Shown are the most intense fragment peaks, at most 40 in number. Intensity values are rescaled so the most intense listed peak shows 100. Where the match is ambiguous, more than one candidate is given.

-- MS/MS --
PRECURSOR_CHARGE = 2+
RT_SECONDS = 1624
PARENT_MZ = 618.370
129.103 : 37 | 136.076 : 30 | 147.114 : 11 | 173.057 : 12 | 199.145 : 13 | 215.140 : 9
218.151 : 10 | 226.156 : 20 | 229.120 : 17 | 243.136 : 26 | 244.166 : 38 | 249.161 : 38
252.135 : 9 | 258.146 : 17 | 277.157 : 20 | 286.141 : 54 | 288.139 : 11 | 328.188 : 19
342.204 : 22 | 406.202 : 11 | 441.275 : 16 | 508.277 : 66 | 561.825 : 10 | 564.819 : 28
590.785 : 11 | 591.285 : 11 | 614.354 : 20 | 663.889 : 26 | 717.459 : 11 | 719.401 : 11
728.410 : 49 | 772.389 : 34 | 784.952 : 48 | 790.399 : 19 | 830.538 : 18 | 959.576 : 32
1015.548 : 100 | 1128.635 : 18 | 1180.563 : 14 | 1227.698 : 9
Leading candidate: LYEILDKITK (confident, 99%)
Mods: none
Chemical formula: C58H98N12O17
Calculated mass: 1234.7173 Da
Backbone bonds with an ion: 5 of 9
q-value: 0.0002
From protein: NADH-quinone oxidoreductase subunit F (C3Y92_00835, A0A4P6HFD4)
Position in protein: 361-370
Neutral mass: 1234.725 Da
What each peak is: 129.10 [y1-H2O], 136.08 [imm. Y], 147.11 [y1], 249.16 [a2], 277.16 [b2], 342.20 [internal-ILD], 406.20 [b3], 561.83 [y9(2+)], 614.35 [b5-H2O], 717.46 [y6], 830.54 [y7], 959.58 [y8]
Likely co-fragmented peptide: DGLLEVVLPKSDESKPK (3+), giving 173.06 [b2], 244.17 [y2], 286.14 [b3], 790.40 [y7], 1015.55 [y9], 1128.64 [y10], 1227.70 [y11]

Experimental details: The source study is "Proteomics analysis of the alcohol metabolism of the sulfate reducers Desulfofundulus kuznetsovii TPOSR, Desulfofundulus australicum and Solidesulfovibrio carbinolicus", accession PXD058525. Experimental condition: material: cells; genotype: wild type; treatment: electron donor: ethanol; dose: 20 mM; medium: sulfate basal medium with cobalt and vitamin B12; time: mid-exponential phase. Digested with trypsin. MS2 spectra: HCD, acquired on Orbitrap Exploris 480.